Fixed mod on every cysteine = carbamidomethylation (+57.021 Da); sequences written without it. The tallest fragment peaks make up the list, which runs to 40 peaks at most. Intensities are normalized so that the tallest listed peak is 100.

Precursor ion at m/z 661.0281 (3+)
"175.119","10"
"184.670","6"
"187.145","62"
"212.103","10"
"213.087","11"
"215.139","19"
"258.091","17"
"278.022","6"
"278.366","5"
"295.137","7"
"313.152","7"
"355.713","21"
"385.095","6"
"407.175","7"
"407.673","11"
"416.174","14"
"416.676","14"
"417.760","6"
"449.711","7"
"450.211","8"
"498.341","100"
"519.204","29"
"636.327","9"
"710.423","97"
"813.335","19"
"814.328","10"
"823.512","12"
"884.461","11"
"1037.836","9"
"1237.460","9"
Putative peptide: TIPCFNPNTLLPDPLLR (prob. 0.90)
Monoisotopic mass: 1980.0503 Da | Precursor error: +6.2 ppm | Intensity explained: 71% | Bond coverage: 5 of 16 | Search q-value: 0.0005 | Protein: Carbonic anhydrase-related protein (Ca8, P28651) | Position in protein: 198-214 | Organism: Mus musculus | Residues the ladder does not order: T1-I2, P3-L10, P12-D13, P14-L16
Peak identities:
"175.119","10" y1
"184.670","6" n/a
"187.145","62" a2
"212.103","10" internal NP
"213.087","11" internal PD
"215.139","19" b2
"258.091","17" internal PC
"278.022","6" n/a
"278.366","5" n/a
"295.137","7" n/a
"313.152","7" internal PNT
"355.713","21" y6^2
"385.095","6" n/a
"407.175","7" n/a
"407.673","11" n/a
"416.174","14" n/a
"416.676","14" n/a
"417.760","6" n/a
"449.711","7" n/a
"450.211","8" n/a
"498.341","100" y4
"519.204","29" internal PCFN
"636.327","9" n/a
"710.423","97" y6
"813.335","19" n/a
"814.328","10" n/a
"823.512","12" y7
"884.461","11" n/a
"1037.836","9" n/a
"1237.460","9" n/a

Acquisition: Origin (species): Mus musculus. The proteins were cleaved with trypsin. These are HCD spectra acquired on Q Exactive.